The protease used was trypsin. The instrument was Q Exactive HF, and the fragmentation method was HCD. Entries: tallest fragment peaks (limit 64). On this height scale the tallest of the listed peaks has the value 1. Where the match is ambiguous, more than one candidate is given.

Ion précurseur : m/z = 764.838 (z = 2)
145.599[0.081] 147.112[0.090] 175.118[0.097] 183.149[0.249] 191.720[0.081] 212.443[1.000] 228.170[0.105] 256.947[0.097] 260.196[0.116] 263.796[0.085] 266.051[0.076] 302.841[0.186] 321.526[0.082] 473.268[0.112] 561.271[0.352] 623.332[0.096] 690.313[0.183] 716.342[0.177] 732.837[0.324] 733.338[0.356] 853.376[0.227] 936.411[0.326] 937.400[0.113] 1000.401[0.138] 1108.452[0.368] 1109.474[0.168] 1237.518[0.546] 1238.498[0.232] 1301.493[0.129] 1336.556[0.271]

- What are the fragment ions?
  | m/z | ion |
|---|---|
| 175.118 | y1 +R |
| 561.271 | y5 |
| 690.313 | y6 +E |
| 853.376 | y7 +Y |
| 1000.401 | y8 +M[Oxidation] |
| 1301.493 | y11 +EGD |
| 228.170 | b2 +KV |
| 936.411 | y8-CH4SO |
| 1108.452 | b10-H2O |
| 1336.556 | b12-H2O |
| 732.837 | p-CH4SO^2 |
| 733.338 | p-CH4SO^2 iso1 |

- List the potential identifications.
  1. KVEGDM[Oxidation]YESANNR [99%]

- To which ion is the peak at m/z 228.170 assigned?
  m/z 228.170 represents b2, namely the first 2 residues (KV), charge 1+.

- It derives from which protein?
  Histone acetyltransferase p300 (EP300, Q09472), residues 614 to 626.

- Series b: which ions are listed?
  b2.